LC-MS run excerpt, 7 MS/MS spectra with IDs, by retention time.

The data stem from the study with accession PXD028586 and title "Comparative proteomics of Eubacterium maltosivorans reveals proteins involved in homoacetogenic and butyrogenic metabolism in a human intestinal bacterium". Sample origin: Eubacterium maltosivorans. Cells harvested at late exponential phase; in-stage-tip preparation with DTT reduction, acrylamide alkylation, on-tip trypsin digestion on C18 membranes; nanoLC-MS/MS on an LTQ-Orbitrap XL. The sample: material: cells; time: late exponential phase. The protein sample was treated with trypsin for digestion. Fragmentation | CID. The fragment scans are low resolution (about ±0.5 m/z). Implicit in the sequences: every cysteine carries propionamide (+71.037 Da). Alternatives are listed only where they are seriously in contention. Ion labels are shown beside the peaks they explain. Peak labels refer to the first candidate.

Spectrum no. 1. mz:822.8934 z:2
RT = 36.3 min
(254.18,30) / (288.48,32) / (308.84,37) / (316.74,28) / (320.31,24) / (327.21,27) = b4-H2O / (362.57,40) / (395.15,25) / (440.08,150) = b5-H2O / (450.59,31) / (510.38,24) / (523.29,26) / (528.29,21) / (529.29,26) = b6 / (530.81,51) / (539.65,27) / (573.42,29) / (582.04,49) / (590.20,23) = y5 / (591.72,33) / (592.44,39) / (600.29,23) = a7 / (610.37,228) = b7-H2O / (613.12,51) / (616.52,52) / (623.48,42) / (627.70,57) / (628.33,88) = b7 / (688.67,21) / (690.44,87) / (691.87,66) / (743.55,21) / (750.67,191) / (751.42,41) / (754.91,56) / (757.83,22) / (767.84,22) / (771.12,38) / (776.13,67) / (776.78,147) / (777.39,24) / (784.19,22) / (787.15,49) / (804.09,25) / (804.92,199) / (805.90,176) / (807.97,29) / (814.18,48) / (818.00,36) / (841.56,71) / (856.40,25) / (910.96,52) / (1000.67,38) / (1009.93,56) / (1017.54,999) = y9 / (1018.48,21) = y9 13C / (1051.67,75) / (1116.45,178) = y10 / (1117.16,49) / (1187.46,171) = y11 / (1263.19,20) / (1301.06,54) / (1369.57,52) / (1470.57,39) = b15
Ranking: {"DGATIAVPNDTTNEAR": "very likely"}
Theoretical neutral mass: 1643.7751 Da | Precursor mass error: -1.7 ppm | Source protein: Lipoprotein (CPZ25_017665, A0A4P9CBQ6) | Observed mass: 1643.772 Da

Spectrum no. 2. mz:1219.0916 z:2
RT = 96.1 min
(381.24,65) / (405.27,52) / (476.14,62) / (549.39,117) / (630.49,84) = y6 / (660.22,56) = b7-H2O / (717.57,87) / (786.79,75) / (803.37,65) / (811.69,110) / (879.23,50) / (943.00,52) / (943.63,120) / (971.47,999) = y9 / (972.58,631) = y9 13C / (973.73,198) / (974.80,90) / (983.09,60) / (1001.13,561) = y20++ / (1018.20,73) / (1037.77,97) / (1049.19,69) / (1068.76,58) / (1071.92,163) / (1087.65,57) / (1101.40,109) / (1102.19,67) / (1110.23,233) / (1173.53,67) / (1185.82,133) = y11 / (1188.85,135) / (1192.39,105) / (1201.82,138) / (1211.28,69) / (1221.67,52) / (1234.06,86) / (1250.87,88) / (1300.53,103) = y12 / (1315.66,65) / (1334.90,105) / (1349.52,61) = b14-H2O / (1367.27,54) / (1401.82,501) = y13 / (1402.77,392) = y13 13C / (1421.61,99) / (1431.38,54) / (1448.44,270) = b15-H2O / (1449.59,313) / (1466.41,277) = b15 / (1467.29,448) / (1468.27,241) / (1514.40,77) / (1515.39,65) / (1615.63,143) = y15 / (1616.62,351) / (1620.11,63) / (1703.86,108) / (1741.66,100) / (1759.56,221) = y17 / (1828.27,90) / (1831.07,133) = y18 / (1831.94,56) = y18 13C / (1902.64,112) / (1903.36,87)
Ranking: {"EGSYVAAGSTITDDVPEDTLAVAR": "very likely"}
Theoretical neutral mass: 2436.1656 Da | Precursor mass error: +1.2 ppm | Source protein: Bifunctional protein GlmU (glmU, A0A4P9C7J8) | Observed mass: 2436.169 Da

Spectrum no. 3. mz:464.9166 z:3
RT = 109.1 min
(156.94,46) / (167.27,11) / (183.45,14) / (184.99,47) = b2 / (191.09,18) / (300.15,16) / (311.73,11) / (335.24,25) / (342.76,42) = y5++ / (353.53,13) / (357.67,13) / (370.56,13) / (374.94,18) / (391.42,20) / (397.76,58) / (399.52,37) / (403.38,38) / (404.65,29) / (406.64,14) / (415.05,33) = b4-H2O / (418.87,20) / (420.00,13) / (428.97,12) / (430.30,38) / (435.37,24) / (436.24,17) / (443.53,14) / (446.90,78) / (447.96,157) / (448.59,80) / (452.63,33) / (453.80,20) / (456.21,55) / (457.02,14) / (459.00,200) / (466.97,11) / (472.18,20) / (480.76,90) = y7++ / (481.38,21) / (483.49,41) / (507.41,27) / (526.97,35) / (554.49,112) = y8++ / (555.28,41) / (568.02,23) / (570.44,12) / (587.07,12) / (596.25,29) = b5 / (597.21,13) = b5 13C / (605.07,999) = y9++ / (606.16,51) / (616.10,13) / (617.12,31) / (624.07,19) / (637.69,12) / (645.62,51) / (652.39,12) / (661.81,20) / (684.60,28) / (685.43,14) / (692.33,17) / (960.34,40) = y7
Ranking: {"AITFYLPQFHR": "near certain"}
Theoretical neutral mass: 1391.7350 Da | Precursor mass error: -5.0 ppm | Source protein: Methyltransferase domain-containing protein (CPZ25_009745, A0A4P9CA13) | Observed mass: 1391.728 Da

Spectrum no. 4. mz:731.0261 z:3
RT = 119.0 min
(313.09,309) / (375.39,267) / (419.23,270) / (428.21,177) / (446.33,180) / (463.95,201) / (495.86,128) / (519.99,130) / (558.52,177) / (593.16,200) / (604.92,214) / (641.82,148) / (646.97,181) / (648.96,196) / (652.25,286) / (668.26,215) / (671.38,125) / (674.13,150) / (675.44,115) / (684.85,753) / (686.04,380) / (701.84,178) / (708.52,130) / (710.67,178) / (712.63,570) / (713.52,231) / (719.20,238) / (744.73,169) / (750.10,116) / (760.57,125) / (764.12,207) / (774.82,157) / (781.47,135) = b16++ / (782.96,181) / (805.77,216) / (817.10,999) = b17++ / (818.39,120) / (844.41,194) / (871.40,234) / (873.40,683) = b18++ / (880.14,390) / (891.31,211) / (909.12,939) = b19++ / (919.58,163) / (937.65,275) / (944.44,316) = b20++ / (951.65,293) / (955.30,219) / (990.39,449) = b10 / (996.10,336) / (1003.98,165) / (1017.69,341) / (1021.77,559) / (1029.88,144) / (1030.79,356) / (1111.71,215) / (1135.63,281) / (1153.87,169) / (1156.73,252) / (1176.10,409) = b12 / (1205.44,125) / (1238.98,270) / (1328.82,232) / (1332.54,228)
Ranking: {"ADAEQAVYAAADNSLAAIAAER": "very likely"}
Theoretical neutral mass: 2190.0553 Da | Precursor mass error: +0.5 ppm | Source protein: Uncharacterized protein (CPZ25_003860, A0A4P9C713) | Observed mass: 2190.056 Da

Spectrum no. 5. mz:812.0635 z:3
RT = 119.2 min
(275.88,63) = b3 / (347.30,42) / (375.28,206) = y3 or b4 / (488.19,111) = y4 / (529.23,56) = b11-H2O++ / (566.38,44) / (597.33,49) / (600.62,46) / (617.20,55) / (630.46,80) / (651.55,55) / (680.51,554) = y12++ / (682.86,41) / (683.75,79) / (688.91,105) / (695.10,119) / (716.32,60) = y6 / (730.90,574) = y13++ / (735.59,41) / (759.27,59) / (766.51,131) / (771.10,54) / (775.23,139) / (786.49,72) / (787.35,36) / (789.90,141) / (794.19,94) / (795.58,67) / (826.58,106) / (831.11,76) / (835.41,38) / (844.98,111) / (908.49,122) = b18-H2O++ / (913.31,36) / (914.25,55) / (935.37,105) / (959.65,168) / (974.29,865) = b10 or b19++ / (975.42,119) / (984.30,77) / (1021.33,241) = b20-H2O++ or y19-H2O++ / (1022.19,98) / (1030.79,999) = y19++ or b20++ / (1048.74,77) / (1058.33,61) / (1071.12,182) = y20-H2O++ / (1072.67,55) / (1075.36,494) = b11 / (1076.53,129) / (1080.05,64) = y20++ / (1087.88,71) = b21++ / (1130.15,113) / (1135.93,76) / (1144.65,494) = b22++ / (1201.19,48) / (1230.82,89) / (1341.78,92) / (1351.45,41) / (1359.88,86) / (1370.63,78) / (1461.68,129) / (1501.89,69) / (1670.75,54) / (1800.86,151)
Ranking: {"AGFVPSDSNVTPDATMQDILDLK": "very likely"}
Theoretical neutral mass: 2433.1734 Da | Precursor mass error: -1.9 ppm | Source protein: IMP dehydrogenase (CPZ25_008460, A0A4P9C9K0) | Observed mass: 2433.169 Da

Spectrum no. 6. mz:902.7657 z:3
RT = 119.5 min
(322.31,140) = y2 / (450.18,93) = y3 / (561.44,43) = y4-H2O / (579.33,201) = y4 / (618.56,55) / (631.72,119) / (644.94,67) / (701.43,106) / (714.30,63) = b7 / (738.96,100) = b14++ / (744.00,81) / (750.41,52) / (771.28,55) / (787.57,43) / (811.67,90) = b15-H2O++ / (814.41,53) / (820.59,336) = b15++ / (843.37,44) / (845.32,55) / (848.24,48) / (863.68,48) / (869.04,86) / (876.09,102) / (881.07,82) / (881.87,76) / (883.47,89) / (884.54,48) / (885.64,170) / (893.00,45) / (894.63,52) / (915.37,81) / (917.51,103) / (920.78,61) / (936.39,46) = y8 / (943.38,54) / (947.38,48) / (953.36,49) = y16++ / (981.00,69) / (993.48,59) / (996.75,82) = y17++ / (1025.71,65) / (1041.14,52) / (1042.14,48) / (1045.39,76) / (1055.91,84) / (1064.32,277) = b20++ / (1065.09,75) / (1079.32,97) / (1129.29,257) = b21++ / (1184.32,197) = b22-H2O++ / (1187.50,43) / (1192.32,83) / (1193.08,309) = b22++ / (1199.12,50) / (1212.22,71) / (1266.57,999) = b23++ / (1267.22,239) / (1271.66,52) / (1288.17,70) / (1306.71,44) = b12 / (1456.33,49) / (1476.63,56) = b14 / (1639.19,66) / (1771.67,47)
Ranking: {"QLSSQGLSLNDYLGYMGSNVEQFR": "very likely"}
Theoretical neutral mass: 2705.2755 Da | Precursor mass error: -0.1 ppm | Source protein: Trigger factor (tig, A0A4P9CCH0) | Observed mass: 2705.275 Da

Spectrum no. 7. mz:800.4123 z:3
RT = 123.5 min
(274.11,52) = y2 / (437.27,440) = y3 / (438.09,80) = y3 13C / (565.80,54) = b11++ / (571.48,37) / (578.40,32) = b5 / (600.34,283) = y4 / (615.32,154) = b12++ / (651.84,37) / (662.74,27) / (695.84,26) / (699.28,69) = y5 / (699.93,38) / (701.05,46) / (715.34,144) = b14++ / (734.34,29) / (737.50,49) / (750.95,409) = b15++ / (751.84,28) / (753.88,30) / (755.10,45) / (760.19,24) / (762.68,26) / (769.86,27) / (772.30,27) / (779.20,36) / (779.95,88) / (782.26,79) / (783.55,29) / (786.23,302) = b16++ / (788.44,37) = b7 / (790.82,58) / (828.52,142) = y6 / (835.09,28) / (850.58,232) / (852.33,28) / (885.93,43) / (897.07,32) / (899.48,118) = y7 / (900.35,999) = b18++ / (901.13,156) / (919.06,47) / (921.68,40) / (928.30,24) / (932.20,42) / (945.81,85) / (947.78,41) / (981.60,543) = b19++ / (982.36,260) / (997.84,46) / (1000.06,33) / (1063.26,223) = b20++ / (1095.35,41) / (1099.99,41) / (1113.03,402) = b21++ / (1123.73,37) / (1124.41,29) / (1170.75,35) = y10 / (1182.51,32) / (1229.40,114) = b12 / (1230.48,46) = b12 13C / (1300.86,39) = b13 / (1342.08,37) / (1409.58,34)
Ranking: {"TQYNAPISAALVAEAAEVYYVR": "near certain"}
Theoretical neutral mass: 2398.2169 Da | Precursor mass error: -0.8 ppm | Source protein: Propanediol dehydratase small subunit PduE (pduE, A0A4V1GM22) | Observed mass: 2398.215 Da